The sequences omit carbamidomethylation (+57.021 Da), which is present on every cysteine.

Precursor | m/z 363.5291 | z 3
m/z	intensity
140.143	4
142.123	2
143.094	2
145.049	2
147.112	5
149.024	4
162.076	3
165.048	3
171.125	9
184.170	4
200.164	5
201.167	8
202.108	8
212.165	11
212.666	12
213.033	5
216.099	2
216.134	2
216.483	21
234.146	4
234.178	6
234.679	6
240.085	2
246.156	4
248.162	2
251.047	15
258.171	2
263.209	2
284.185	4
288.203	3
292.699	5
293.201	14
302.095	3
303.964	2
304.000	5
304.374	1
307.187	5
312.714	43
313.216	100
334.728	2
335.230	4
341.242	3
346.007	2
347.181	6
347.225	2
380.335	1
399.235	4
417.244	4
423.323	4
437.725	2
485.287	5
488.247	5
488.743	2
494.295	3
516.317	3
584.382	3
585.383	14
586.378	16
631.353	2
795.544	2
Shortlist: {"ITNEHFLSK": "good"}
Modifications: none
Elemental formula: C49H77N13O15
Calculated mass: 1087.5662 Da
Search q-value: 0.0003
Source protein: Small ribosomal subunit protein mS29 (dap3, A5PLH1)
Position in protein: 192-200
Residues whose order the peaks leave open: N3-E4
Peak annotations: 147.112 = y1; 488.247 = y8^2; 234.146 = y2; 494.295 = y4; 631.353 = y5; 347.225 = y3; 437.725 = y7^2; 216.134 = y2-H2O

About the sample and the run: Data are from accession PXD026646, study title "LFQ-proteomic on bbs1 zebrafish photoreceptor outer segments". The sample was taken from Danio rerio. The sample: material: photoreceptor outer segments (retina); genotype: bbs1 knockout; time: adult, 5 months; extract: sucrose gradient enriched outer segments. Proteolysis was carried out with trypsin. Acquisition details: instrument Q Exactive HF, fragmentation HCD.